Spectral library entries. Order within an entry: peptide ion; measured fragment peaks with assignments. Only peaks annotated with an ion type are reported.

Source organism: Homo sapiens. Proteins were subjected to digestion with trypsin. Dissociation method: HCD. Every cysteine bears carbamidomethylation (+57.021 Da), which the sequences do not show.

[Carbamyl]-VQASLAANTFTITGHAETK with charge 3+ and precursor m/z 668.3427
143.08(35) [b1]
147.11(17) [y1]
173.13(19) [SL-CO internal]
185.13(14) [LA internal]
200.10(16) [QA internal]
201.12(27) [SL internal]
216.10(22) [NT internal]
248.16(22) [y2]
254.11(14) [b2-NH3]
269.12(20) [QAS-H2O internal]
271.14(90) [b2]
287.14(15) [QAS internal]
342.18(33) [b3]
343.20(14) [ASLA internal]
411.20(30) [b4-H2O]
448.24(20) [y4]
524.29(17) [b5-H2O]
585.30(14) [y5]
642.32(49) [y6]
660.34(18) [y12++]
695.85(27) [y13++]
722.36(14) [y14-H2O++]
722.86(15) [y14-NH3++]
731.37(41) [y14++]
743.36(86) [y7]
779.40(14) [y15-NH3++]
831.43(27) [y16++]
856.45(46) [y8]
858.44(20) [y17-NH3++]
866.95(18) [y17++]
922.46(12) [y18-NH3++]
957.50(100) [y9]
1104.57(71) [y10]
1205.62(41) [y11]
1319.66(38) [y12]
1390.70(27) [y13]
1461.74(14) [y14]
Confidence: confident

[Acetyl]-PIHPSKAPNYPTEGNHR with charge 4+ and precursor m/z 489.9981
171.11(7) [PT-CO internal]
175.12(22) [y1]
184.11(14) [PN-CO internal]
199.11(8) [PT internal]
212.10(67) [PN internal]
312.18(6) [y2]
342.69(35) [b6-H2O++]
348.20(35) [IHP internal]
351.70(29) [b6++]
375.17(17) [PNY internal]
387.22(32) [b7++]
395.52(14) [y10+++]
396.69(7) [y7-H2O++]
405.70(65) [y7++]
483.24(49) [y4]
487.23(14) [y8++]
492.77(22) [b9++]
583.77(10) [y10-H2O++]
584.27(15) [y10-NH3++]
592.77(28) [y10++]
612.28(48) [y5]
684.38(7) [b6-H2O]
695.32(6) [y6-H2O]
702.39(30) [b6]
713.33(64) [y6]
745.43(7) [a7]
773.43(76) [b7]
792.37(21) [y7-H2O]
810.38(100) [y7]
973.45(14) [y8]
984.53(18) [b9]
Confidence: probable
Close rivals: PIHPSK[Acetyl]APNYPTEGNHR - unlikely